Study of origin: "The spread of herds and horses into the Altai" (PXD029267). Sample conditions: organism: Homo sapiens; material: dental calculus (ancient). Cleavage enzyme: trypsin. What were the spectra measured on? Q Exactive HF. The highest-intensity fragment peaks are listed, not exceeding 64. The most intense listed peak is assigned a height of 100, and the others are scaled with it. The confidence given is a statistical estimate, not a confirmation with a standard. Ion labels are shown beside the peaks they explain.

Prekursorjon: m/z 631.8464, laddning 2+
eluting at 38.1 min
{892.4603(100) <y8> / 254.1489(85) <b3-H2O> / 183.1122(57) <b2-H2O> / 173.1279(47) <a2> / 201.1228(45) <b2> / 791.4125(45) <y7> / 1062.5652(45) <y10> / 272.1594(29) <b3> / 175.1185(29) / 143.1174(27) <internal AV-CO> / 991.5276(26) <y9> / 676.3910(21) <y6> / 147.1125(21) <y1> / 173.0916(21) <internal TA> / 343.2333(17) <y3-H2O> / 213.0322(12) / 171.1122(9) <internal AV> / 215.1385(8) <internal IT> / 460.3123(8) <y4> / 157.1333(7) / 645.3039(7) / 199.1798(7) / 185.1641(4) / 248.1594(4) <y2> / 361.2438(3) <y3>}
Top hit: VTAVTDTDVITK - high
Monoisotopic mass: 1261.6765 Da; Precursor mass error: +1.3 ppm; Intensity explained: 90%; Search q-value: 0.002; Precursor neutral mass: 1261.678 Da; Order taken from the database: V1-T2, T7-D8